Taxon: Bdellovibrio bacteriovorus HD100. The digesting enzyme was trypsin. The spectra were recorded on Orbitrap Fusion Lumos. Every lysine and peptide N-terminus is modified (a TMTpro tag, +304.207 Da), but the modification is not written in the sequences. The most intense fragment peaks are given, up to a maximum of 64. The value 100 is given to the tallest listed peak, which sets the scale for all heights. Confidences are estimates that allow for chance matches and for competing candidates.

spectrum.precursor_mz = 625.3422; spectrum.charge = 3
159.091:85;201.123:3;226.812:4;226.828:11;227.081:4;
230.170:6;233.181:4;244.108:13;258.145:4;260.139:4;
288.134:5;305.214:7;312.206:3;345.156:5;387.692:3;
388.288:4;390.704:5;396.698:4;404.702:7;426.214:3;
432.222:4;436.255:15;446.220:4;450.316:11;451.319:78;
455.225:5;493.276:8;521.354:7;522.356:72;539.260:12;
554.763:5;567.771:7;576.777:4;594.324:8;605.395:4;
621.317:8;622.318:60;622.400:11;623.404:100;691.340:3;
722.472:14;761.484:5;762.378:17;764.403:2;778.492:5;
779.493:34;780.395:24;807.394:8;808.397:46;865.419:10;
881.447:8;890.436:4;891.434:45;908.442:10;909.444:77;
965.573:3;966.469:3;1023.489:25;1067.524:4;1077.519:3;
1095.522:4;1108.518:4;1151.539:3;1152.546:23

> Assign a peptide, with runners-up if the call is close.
{"MGEWTWGVTAK": "99%"}

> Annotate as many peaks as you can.
m/z 451.32: y1
m/z 522.36: y2
m/z 623.40: y3
m/z 312.21: y3++
m/z 722.47: y4
m/z 779.49: y5
m/z 965.57: y6
m/z 436.26: b1
m/z 493.28: b2
m/z 622.32: b3
m/z 808.40: b4
m/z 909.44: b5
m/z 1095.52: b6
m/z 1152.55: b7
m/z 605.40: y3-H2O
m/z 761.48: y5-H2O
m/z 891.43: b5-H2O
m/z 1077.52: b6-H2O
m/z 594.32: a3
m/z 881.45: a5
m/z 1067.52: a6
m/z 201.12: int. VT
m/z 244.11: int. WG
m/z 258.15: int. GVT
m/z 260.14: int. WT-CO
m/z 288.13: int. WT
m/z 345.16: int. TWG
m/z 159.09: immonium W
m/z 305.21: intact tag